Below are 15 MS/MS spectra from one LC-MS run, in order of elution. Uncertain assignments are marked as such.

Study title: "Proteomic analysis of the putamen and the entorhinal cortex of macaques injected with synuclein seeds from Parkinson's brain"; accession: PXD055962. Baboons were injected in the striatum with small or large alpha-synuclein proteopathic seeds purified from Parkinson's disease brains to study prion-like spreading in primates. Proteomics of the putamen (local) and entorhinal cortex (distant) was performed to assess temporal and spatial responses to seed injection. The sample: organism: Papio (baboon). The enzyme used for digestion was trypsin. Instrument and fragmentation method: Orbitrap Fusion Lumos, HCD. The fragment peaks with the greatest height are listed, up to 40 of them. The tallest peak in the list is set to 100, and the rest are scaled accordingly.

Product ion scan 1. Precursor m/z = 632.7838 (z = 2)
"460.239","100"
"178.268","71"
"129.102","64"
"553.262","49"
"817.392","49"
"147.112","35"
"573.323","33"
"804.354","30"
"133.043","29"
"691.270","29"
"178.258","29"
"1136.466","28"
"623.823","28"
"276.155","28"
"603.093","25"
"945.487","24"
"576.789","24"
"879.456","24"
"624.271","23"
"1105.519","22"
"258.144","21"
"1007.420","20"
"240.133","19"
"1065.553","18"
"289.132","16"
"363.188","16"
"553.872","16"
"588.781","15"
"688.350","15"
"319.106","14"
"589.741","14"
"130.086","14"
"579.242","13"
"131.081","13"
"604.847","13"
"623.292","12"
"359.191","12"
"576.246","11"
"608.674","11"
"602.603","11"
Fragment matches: 147.112 y1; 276.155 y2; 579.242 y4; 1007.420 y7; 1136.466 y8; 258.144 b2; 129.102 y1-18; 130.086 y1-17; 240.133 b2-18; 624.271 p-17(2+); 133.043 Imm-C(cam)
Proposed peptide: KENQWC(cam)E(me)EK
ID confidence: 85%
Calculated monoisotopic mass: 1263.5554 Da
Bonds covered: 5 of 8
Precursor neutral mass: 1263.553 Da

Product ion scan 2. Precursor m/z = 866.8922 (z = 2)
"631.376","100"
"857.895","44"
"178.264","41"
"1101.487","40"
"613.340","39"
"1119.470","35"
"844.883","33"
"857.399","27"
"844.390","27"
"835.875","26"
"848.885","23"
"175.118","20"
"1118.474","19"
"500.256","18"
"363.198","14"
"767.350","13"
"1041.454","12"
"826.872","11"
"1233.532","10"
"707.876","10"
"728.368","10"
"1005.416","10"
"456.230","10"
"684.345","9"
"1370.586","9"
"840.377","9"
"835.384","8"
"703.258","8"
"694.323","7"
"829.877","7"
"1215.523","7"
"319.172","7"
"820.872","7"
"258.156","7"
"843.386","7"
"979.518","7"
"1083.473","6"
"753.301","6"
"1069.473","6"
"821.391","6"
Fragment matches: 175.118 y1; 363.198 y3; 500.256 y4; 613.340 y5; 728.368 y6; 1005.416 b8; 1233.532 b10; 1370.586 b11; 258.156 y2-18; 1215.523 b10-18; 857.895 p-18(2+)
Proposed peptide: SKEEQELHDIHSTR, carrying an aluminium ion in place of three protons (+23.958 Da) at an undetermined site
ID confidence: 40%
Precursor neutral mass: 1731.770 Da

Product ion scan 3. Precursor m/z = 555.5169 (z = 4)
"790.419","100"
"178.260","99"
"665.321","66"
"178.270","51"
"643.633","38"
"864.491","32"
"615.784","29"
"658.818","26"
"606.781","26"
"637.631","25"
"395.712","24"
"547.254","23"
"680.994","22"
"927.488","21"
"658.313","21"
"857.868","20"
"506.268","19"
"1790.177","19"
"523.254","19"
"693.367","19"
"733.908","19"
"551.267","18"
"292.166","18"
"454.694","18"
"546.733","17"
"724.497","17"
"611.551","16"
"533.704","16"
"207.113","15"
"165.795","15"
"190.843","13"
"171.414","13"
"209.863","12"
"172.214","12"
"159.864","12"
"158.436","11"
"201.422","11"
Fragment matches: 693.367 y5; 790.419 y6; 395.712 y6(2+); 927.488 y7; 551.267 y8(2+); 615.784 y9(2+); 665.321 y10(2+); 292.166 b2; 606.781 y9-18(2+); 857.868 y13-17(2+)
Proposed peptide: YKPVC(cam)NQVEC(pam)HPYLNQR
ID confidence: 40%
Precursor neutral mass: 2218.038 Da

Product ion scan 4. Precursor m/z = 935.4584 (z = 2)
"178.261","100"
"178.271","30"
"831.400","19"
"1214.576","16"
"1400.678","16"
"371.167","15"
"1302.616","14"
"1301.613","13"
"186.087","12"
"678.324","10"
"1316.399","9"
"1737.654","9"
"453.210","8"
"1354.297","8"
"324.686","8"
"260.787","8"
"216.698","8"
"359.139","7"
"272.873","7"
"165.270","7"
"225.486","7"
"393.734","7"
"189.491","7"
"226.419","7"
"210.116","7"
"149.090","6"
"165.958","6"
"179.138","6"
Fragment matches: 831.400 y7; 1214.576 y11; 1301.613 y12; 1400.678 y13; 186.087 b2; 371.167 b4; 453.210 b5-17; 1302.616 y12 iso1
Proposed peptide: NAGQVVSPQSAPAC(cam)VE(me)NK
ID confidence: 35%
Precursor neutral mass: 1868.902 Da

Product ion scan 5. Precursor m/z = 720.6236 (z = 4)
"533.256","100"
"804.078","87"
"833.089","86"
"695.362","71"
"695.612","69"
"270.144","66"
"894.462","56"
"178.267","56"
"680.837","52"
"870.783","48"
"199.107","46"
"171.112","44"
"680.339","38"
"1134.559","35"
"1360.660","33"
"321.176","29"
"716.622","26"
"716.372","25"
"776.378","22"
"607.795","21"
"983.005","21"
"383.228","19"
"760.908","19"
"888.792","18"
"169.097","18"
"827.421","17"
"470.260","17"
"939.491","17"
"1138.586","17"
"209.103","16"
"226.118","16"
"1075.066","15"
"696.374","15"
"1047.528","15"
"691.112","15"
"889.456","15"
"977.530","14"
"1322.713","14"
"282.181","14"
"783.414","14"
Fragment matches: 321.176 y3; 533.256 y5; 776.378 y7; 889.456 y8; 1047.528 y10; 1134.559 y11; 680.339 y13(2+); 804.078 y22(3+); 833.089 y23(3+); 870.783 y24(3+); 894.462 y25(3+); 695.362 y26(4+); 199.107 b2; 270.144 b3; 383.228 b4; 470.260 b5; 760.908 b14(2+); 171.112 a2; 716.372 p-17(4+); 169.097 internal PA; 226.118 internal PQ; 282.181 internal PAL; 680.837 y13(2+) iso1; 695.612 y26(4+) iso1; 716.622 p-17(4+) iso1
Proposed peptide: TPALSPQRPLTTQQ(deam)PQSGTLKDPDSSK
ID confidence: 35%
Other possibilities: TPALSPQRPLTTQQPQ(deam)SGTLKDPDSSK [20%]; TPALSPQRPLTTQ(deam)QPQSGTLKDPDSSK [20%]; TPALSPQ(deam)RPLTTQQPQSGTLKDPDSSK [20%]
Same sequence; the site is what is uncertain.
Source protein: Synapsin-2 (SYN2, A0A8I5NE99)
Precursor neutral mass: 2878.465 Da

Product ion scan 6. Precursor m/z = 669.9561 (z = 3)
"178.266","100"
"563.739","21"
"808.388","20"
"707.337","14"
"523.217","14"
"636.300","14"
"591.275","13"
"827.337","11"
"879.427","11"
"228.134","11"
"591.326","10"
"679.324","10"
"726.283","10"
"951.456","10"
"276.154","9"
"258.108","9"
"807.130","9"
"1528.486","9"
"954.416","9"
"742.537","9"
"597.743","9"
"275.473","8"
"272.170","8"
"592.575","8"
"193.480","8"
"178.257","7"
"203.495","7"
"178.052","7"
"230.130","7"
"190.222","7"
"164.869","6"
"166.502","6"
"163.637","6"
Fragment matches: none
Proposed peptide: no confident match
Precursor neutral mass: 2006.846 Da

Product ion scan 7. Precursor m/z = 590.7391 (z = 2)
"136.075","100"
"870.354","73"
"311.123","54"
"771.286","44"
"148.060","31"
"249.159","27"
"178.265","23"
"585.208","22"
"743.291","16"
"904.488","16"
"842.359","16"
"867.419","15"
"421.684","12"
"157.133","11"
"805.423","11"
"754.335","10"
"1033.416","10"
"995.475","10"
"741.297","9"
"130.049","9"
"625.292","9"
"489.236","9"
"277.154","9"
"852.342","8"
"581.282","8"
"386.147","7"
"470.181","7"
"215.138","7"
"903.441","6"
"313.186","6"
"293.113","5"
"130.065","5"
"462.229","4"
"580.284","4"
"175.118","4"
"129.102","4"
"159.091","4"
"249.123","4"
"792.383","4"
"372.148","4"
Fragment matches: 148.060 y1; 311.123 y2; 470.181 b4; 585.208 b5; 771.286 b6; 386.147 b6(2+); 870.354 b7; 1033.416 b8; 130.049 y1-18; 293.113 y2-18; 852.342 b7-18; 743.291 a6; 842.359 a7; 136.075 Imm-Y; 159.091 Imm-W
Proposed peptide: SC(pam)AHDWVYE
ID confidence: 70%
Precursor neutral mass: 1179.464 Da

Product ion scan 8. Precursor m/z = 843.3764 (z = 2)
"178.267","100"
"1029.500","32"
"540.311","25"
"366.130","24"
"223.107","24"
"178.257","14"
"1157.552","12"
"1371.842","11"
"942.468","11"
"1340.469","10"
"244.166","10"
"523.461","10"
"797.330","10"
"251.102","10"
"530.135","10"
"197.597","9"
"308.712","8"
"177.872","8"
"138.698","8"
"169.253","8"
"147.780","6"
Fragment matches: 244.166 y2; 540.311 y6; 942.468 y9; 1029.500 y10; 1157.552 y11; 251.102 b2; 366.130 b3; 223.107 a2
Proposed peptide: SYDYQSVC(cam)E(me)PGAAPK
ID confidence: 85%
Calculated monoisotopic mass: 1684.7403 Da
Bonds covered: 7 of 14
Source protein: Calcium voltage-gated channel auxiliary subunit alpha2delta 1 (CACNA2D1, A0A8I5NNI7)
Precursor neutral mass: 1684.738 Da

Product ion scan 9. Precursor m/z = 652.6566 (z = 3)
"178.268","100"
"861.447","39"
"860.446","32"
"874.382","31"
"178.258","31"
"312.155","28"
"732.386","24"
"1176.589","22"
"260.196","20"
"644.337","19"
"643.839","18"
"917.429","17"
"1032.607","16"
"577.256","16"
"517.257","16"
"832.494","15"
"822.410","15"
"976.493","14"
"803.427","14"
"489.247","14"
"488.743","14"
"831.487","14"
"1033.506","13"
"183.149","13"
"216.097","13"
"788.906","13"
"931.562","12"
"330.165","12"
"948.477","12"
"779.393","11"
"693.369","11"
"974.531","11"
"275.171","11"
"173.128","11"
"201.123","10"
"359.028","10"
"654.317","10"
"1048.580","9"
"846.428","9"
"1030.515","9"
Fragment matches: 654.317 y6; 822.410 y8; 976.493 y10; 488.743 y10(2+); 1033.506 y11; 517.257 y11(2+); 216.097 b2; 489.247 y10(2+) iso1
Proposed peptide: SQPSPQGGLAGPGPAGYSTAR
ID confidence: 90%
Calculated monoisotopic mass: 1954.9497 Da
Bonds covered: 5 of 20
Source protein: Synaptojanin-1 (SYNJ1, A0A096NBU6)
Precursor neutral mass: 1954.948 Da

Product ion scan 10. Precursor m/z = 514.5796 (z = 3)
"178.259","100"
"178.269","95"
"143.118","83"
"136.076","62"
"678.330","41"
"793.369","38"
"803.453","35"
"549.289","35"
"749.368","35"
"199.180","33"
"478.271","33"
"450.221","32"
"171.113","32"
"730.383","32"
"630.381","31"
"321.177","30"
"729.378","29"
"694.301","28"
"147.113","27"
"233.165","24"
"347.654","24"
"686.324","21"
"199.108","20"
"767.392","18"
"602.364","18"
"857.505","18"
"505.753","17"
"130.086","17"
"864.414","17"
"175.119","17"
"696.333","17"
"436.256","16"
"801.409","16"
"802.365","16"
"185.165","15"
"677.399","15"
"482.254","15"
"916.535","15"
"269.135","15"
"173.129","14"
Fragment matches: 147.113 y1; 321.177 y3; 450.221 y4; 549.289 y5; 678.330 y6; 749.368 y7; 686.324 y13(2+); 171.113 b2; 694.301 b7; 793.369 b8; 864.414 b9; 130.086 y1-17; 143.118 a2
Proposed peptide: GLSSVPEVAEVESSK plus an aluminium ion in place of three protons (+23.958 Da), site not determined
ID confidence: 90%
Source protein: Microtubule-associated protein (MAP2, A0A8I5R684)
Precursor neutral mass: 1540.717 Da

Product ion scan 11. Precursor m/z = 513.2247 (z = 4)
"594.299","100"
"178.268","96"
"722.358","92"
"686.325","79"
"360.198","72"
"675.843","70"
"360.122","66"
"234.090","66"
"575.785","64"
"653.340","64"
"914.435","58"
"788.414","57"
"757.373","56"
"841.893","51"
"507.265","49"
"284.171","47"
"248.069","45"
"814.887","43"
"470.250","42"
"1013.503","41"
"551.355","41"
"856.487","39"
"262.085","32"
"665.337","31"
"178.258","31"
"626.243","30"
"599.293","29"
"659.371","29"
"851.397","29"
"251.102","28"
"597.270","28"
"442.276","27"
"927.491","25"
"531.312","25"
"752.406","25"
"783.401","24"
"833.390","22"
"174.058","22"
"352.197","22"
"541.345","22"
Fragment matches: 284.171 y2; 470.250 y3; 599.293 y4; 686.325 y5; 914.435 y7; 1013.503 y8; 575.785 y9(2+); 675.843 y11(2+); 757.373 y12(2+); 814.887 y13(2+); 248.069 b2; 626.243 b10(2+)
Proposed peptide: SC(cam)C(pam)DYSLHVDISEWHK
ID confidence: 90%
Calculated monoisotopic mass: 2048.8720 Da
Bonds covered: 12 of 15
Source protein: Dihydropyrimidinase-related protein 2 (DPYSL2, A0A096NCY3)
Precursor neutral mass: 2048.870 Da

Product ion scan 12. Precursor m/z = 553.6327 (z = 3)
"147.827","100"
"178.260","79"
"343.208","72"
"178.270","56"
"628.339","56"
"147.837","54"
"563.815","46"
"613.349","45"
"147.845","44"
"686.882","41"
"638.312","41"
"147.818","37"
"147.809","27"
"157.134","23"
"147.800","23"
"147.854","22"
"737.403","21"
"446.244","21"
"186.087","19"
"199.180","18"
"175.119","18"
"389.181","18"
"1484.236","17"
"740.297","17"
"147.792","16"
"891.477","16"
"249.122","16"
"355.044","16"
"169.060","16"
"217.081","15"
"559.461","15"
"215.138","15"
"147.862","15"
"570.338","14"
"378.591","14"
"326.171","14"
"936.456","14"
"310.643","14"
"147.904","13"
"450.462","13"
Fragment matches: 175.119 y1; 343.208 y3; 628.339 y6; 563.815 y10(2+); 613.349 y11(2+); 686.882 y12(2+); 737.403 y13(2+); 186.087 b2; 169.060 b2-17; 326.171 internal LDP
Proposed peptide: ANTFVAELK(cam)GLDPAR
ID confidence: 65%
Other possibilities: ANTFVAE(cam)LKGLDPAR [10%]
Same sequence; the site is what is uncertain.
Precursor neutral mass: 1657.876 Da

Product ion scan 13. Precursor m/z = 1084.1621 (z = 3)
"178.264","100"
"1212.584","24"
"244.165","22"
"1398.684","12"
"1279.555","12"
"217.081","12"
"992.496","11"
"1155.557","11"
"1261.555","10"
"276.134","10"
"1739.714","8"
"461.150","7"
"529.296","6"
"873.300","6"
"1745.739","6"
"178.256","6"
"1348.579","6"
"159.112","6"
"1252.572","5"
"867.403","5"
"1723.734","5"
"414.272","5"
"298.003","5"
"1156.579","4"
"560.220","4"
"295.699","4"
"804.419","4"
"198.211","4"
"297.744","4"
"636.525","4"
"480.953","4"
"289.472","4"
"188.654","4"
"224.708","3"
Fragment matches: 244.165 y2; 414.272 y4; 529.296 y5; 804.419 y7; 992.496 y9; 1155.557 y10; 1212.584 y11; 1398.684 y13; 217.081 b2; 873.300 b7; 1279.555 b11; 1739.714 b15; 1261.555 b11-18; 1348.579 b12-18; 276.134 internal FQ; 461.150 internal SEED
Proposed peptide: ESETC(cam)D(me)HPPIVSEEDISVGYSTFQDGIPK
ID confidence: 20%
Other possibilities: ESE(me)TC(cam)DHPPIVSEEDISVGYSTFQDGIPK [15%]
Same sequence; the site is what is uncertain.
Precursor neutral mass: 3249.464 Da

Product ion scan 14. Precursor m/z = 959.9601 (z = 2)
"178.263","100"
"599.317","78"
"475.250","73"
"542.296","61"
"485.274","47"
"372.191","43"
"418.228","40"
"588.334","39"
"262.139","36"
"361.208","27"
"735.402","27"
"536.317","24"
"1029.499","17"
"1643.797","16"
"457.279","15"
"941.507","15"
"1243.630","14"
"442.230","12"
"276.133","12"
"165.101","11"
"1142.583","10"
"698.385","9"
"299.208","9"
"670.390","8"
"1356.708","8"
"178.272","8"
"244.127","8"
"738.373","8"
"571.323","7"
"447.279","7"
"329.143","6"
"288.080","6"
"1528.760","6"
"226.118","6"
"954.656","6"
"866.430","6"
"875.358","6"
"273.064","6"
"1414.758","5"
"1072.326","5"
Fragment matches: 536.317 y4; 738.373 y6; 866.430 y7; 1029.499 y8; 1142.583 y9; 1243.630 y10; 1356.708 y11; 1528.760 y13; 1643.797 y14; 276.133 b2
Proposed peptide: FQDGDLTLYQSN(deam)TFLR
ID confidence: 90%
Calculated monoisotopic mass: 1917.9109 Da
Bonds covered: 9 of 15
Precursor neutral mass: 1917.906 Da

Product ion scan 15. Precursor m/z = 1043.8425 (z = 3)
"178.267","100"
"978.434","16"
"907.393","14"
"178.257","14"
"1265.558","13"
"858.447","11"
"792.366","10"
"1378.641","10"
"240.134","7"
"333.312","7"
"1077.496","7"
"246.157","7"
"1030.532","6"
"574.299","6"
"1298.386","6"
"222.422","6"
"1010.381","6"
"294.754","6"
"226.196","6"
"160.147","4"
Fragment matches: 246.157 y2; 792.366 y7; 907.393 y8; 978.434 y9; 1077.496 y10; 1265.558 y12; 1378.641 y13; 858.447 b8; 240.134 internal PAA
Proposed peptide: WLPAAATFPVQDPASGAALGMVADC(cam)GVSE(me)AR
ID confidence: 35%
Precursor neutral mass: 3128.506 Da